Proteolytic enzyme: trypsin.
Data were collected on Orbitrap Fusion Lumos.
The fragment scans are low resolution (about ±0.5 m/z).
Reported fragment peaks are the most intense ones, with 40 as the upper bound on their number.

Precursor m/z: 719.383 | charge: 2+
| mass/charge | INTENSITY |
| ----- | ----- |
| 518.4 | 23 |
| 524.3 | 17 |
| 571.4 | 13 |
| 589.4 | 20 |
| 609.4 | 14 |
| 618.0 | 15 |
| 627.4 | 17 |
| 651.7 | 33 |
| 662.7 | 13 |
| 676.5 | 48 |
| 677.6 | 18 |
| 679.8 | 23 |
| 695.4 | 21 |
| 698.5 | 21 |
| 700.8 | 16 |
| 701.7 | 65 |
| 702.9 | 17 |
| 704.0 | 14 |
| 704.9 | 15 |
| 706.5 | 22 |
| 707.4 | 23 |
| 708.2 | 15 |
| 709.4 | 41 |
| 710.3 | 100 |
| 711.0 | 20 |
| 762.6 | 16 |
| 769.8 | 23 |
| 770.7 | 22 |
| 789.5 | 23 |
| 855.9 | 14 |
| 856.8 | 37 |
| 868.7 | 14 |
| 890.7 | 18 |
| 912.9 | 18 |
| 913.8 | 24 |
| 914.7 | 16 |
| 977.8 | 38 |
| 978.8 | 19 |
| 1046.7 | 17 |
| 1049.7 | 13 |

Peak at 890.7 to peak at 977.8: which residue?
The peaks are 87.1 apart, matching serine (S) with residue mass 87.0.

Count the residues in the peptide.
The peptide has 13 residues.

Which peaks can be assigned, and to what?
518.4: y4, 589.4: y5 +A, 676.5: y6 +S, 789.5: y7 +L, 890.7: y8 +T, 977.8: y9 +S, 762.6: b7, 1049.7: b10 +SAE, 710.3: prec-H2O++, 677.6: y6 13C, 978.8: y9 13C

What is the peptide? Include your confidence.
LAYLSTLSAEDVR
Match probability: 0.99

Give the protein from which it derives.
Insulin-degrading enzyme (SELMODRAFT_154839, D8SF18), residues 638 to 650.

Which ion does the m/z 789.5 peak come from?
The peak at m/z 789.5 comes from y7, that is, the last 7 residues (LSAEDVR), charge 1+.

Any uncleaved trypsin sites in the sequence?
No missed cleavages.